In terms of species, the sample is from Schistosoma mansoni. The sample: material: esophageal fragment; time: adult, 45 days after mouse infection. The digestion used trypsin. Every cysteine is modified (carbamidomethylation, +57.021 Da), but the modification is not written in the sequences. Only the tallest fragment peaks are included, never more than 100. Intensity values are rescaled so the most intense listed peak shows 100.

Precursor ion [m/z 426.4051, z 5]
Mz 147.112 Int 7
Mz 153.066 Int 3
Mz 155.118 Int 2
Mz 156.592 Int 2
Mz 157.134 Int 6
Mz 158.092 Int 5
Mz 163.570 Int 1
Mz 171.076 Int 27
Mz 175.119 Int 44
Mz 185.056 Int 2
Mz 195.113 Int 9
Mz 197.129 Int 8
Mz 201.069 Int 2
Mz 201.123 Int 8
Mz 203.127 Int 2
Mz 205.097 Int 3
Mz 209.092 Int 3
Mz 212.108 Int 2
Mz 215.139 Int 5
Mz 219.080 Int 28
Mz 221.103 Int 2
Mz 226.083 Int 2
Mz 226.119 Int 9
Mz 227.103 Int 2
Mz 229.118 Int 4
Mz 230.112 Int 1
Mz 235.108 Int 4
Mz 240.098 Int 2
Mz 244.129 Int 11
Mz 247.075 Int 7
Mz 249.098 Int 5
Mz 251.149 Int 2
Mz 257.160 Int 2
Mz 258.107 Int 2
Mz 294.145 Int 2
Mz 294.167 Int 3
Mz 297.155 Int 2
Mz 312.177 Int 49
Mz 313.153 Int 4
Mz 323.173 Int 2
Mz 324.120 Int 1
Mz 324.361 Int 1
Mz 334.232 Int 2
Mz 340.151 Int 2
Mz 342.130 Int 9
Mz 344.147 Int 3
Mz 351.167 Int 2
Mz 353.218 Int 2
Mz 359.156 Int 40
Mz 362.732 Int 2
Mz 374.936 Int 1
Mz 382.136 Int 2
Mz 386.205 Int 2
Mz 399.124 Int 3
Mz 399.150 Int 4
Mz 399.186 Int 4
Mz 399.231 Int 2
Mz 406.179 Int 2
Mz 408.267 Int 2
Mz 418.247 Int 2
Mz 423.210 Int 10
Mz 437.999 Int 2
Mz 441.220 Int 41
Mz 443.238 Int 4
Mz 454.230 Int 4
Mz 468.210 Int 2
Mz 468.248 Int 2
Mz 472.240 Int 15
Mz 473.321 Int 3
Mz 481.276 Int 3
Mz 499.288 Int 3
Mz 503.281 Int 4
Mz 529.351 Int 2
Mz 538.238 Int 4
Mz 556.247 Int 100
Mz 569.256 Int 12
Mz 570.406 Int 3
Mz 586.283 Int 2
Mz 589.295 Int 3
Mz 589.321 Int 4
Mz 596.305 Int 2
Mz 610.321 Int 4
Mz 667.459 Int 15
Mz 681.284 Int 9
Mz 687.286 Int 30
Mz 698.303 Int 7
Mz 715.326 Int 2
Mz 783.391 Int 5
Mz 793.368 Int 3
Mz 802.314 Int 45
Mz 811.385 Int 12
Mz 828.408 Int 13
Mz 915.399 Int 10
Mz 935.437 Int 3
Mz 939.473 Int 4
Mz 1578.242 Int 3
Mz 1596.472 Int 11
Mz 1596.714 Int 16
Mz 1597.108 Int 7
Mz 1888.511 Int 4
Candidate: KDDLNELKQELDMDEHR
Posterior probability: 0.99
Not ruled out: none
Intensity explained: 72%; Cleavages seen: 13 of 16; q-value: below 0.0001; Neutral mass: 2126.989 Da
Assigned peaks:
175.119 → y1 +R
312.177 → y2 +H
156.592 → y2^2
441.220 → y3 +E
556.247 → y4 +D
687.286 → y5 +M
344.147 → y5^2
802.314 → y6 +D
915.399 → y7 +L
244.129 → b2 +KD
359.156 → b3 +D
472.240 → b4 +L
586.283 → b5 +N
715.326 → b6 +E
828.408 → b7 +L
158.092 → y1-NH3
294.167 → y2-H2O
423.210 → y3-H2O
212.108 → y3-H2O^2
538.238 → y4-H2O
226.119 → b2-H2O
227.103 → b2-NH3
342.130 → b3-NH3
171.076 → b3-H2O^2
454.230 → b4-H2O
569.256 → b5-NH3
698.303 → b6-NH3
811.385 → b7-NH3
939.473 → b8-NH3
201.123 → int. DL-CO
219.080 → int. DM-CO
229.118 → int. DL
230.112 → int. QE-CO
240.098 → int. QE-H2O
247.075 → int. DM
257.160 → int. KQ
258.107 → int. QE
382.136 → int. DEH
386.205 → int. KQE
499.288 → int. ELKQ